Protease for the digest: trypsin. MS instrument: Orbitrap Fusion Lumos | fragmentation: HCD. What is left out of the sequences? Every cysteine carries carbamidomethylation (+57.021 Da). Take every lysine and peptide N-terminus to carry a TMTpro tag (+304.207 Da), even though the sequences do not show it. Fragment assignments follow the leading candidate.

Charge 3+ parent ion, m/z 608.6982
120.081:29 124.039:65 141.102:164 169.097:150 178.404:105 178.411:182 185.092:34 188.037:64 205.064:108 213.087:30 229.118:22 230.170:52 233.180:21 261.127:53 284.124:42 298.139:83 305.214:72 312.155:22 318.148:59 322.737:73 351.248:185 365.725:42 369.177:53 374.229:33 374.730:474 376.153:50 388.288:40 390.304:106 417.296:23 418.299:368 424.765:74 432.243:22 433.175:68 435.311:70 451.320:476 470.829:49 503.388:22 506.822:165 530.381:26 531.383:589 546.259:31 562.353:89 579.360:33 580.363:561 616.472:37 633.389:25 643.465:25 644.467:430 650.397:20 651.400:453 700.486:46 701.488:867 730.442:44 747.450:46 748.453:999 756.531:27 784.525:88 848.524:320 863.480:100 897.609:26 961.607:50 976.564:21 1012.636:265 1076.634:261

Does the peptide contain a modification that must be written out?
Yes. Modification(s): oxidation on M5.

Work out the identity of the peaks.
451.320 = y1, 580.363 = y2, 651.400 = y3, 748.453 = y4, 374.730 = y4²⁺, 863.480 = y5, 432.243 = y5²⁺, 976.564 = y6, 418.299 = b1, 531.383 = b2, 644.467 = b3, 701.488 = b4, 848.524 = b5, 961.607 = b6, 1076.634 = b7, 562.353 = y2-H2O, 633.389 = y3-H2O, 730.442 = y4-H2O, 365.725 = y4-H2O²⁺, 784.525 = b5-CH4SO, 897.609 = b6-CH4SO, 1012.636 = b7-CH4SO, 390.304 = a1, 503.388 = a2, 616.472 = a3, 141.102 = internal PA-CO, 169.097 = internal PA, 185.092 = internal DP-CO, 205.064 = internal GM(ox), 213.087 = internal DP, 229.118 = internal LD, 261.127 = internal M(ox)L, 284.124 = internal DPA, 298.139 = internal PAE, 318.148 = internal LGM(ox), 376.153 = internal M(ox)LD, 433.175 = internal GM(ox)LD, 305.214 = tag ion

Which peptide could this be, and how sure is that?
ILLGM(ox)LDPAEK
Estimated probability: 0.99

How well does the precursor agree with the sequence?
+0.2 ppm, based on a calculated m/z of 608.6981.

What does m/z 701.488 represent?
m/z 701.488 is labelled b4, which refers to the first 4 residues (ILLG), charge 1+.

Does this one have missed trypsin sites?
None were missed.

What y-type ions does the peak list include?
y1, y2, y3, y4, y5 and y6.